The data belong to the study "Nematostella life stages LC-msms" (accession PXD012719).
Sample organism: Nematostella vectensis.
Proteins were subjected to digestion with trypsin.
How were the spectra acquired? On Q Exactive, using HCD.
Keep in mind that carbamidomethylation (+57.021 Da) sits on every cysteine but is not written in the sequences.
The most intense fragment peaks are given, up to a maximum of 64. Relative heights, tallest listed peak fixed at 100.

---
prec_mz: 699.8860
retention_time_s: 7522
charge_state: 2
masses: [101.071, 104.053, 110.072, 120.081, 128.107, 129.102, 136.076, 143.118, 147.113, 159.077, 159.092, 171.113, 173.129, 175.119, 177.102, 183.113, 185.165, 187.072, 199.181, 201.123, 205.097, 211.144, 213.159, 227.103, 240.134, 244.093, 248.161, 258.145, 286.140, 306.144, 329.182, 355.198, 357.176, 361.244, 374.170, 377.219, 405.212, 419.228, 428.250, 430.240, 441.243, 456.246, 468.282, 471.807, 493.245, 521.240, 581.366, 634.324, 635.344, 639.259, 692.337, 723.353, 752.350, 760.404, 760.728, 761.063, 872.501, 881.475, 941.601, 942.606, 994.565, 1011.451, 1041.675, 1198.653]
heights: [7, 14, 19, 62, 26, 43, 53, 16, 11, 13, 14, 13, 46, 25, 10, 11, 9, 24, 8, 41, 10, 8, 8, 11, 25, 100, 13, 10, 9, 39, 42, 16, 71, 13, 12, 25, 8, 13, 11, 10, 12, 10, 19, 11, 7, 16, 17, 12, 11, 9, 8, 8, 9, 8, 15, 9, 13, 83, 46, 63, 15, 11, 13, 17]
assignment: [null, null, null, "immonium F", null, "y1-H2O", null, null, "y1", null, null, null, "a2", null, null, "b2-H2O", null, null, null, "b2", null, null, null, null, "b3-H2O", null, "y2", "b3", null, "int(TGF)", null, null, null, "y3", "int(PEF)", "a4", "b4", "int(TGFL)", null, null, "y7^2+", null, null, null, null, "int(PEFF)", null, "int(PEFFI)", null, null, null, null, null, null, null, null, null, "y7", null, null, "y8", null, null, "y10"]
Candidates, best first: {"VTGFLPEFFITK": "99%"}
Elemental formula: C70H103N13O17
Intensity explained: 39%
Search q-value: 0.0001
Species: Nematostella vectensis
Residues the ladder does not order: V1-T2, P6-F9